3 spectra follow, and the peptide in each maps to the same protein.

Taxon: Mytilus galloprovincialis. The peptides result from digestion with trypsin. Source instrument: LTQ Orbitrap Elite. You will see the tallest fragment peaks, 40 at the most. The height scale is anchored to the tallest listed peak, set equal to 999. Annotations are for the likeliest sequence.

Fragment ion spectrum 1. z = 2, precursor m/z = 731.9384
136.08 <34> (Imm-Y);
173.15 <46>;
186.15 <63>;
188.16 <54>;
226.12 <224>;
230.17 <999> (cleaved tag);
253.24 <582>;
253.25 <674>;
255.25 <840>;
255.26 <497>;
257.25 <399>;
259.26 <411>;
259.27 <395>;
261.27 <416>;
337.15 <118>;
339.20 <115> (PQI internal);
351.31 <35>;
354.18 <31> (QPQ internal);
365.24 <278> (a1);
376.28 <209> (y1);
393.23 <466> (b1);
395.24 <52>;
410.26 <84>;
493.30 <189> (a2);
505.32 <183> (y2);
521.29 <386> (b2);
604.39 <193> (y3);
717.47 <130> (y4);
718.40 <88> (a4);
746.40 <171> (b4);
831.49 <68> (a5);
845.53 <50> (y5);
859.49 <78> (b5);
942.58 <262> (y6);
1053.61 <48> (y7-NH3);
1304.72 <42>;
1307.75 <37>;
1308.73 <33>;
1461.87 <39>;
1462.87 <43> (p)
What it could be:
1. (tmt)-YQPQIVEK(tmt)	very high

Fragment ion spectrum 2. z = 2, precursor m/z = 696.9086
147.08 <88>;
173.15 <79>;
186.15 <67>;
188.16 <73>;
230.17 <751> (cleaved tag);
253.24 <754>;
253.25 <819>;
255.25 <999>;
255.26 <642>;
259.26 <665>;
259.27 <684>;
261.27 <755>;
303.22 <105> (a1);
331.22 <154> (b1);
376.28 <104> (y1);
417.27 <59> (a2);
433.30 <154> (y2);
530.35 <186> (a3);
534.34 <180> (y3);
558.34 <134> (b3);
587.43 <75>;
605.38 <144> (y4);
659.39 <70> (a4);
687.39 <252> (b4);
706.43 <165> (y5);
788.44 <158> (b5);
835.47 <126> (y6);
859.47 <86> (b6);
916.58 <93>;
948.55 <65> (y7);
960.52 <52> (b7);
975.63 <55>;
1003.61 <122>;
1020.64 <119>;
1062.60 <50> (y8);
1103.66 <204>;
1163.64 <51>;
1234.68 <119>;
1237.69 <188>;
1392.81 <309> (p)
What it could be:
1. (tmt)-TNIETATGK(tmt)	very high

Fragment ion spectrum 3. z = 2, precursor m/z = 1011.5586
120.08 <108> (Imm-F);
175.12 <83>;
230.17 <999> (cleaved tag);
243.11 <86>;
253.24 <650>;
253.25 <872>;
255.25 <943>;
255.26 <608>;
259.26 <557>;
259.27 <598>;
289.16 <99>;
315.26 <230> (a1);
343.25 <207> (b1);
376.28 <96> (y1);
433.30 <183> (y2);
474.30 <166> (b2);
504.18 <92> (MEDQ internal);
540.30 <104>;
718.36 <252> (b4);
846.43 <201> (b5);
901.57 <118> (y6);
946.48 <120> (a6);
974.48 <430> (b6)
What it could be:
1. (tmt)-IMEDQQFINQLGK(tmt)	very high

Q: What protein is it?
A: Perilipin-2 (MGAL_10B009849, A0A8B6C3Q2).

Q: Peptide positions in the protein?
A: IMEDQQFINQLGK (12-24), YQPQIVEK (78-85), TNIETATGK (269-277).

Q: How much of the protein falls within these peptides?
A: covered=30; length=442 residues; coverage=7%